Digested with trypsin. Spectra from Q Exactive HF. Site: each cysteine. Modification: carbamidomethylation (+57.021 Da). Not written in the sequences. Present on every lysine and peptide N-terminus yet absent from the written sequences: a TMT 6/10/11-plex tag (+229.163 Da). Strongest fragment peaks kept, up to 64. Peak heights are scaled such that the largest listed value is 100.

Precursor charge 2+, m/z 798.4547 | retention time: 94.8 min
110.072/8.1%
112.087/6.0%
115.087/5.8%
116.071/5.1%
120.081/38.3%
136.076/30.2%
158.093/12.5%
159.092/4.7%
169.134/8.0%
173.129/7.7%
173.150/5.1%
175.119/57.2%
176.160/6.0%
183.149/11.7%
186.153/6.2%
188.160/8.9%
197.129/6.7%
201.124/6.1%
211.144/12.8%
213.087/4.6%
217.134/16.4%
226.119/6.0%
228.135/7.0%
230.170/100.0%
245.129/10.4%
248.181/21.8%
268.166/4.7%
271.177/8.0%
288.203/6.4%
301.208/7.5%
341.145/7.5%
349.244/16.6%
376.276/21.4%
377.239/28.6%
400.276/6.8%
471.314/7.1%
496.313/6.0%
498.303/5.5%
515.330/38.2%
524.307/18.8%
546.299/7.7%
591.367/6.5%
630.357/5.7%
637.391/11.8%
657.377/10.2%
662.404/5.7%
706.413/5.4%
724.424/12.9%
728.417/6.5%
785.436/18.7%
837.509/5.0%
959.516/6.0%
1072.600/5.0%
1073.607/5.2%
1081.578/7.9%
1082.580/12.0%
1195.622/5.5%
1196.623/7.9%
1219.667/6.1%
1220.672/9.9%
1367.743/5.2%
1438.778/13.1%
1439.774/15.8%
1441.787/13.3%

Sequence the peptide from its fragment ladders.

Taking the precursor at m/z 798.4547 with its charge of 2+, we get a neutral mass of 1594.895 Da.

Reading the y ions from the C-terminus, with water plus a proton (19.018) as the start:
y1 175.119: +156.101 = R
y2 288.203: +113.084 = L/I
y4 515.330: +227.127 = perhaps A + R, or L/I + N, or Q + V (order unknown)
y5 630.357: +115.027 = D
y? 959.516: +329.159 = residues left unassigned
y? 1072.600: +113.084 = L/I
y? 1219.667: +147.067 = F
Final y -> MH+: 376.24 = F with the terminal +229.16

The b ladder begins at 1.007 (a proton) and is read from the N-terminus:
b1 377.239: +376.232 = F with the terminal +229.16
b2 524.307: +147.068 = F
b3 637.391: +113.084 = L/I
b4 724.424: +87.033 = S
b5 837.509: +113.085 = L/I
b7 1081.578: +244.069 = perhaps D + E, or M(+15.99) + P (order unknown)
b8 1195.622: +114.044 = N
MH+ less water exceeds the last b ion by 382.27, corresponding to residues left unassigned

The complement of y 630.357 lies 129.04 from b 837.509: E
The complement of y 288.203 lies 113.08 from b 1195.622: L/I

With a calculated mass of 1594.892 Da, FFLSLEDNLLR is the matched peptide. The masses do not tell L from I, so that choice is not read from the ladders.

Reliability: 0.99
Marked peaks:
175.12  y1
288.20  y2
515.33  y4
630.36  y5
959.52  y8
1072.60  y9
1219.67  y10
377.24  b1
524.31  b2
637.39  b3
724.42  b4
837.51  b5
1081.58  b7
1195.62  b8
158.09  y1-NH3
271.18  y2-NH3
498.30  y4-NH3
706.41  b4-H2O
349.24  a1
496.31  a2
112.09  immonium R-NH3
120.08  immonium F
230.17  intact tag
1073.61  y9 M+1
1196.62  b8 M+1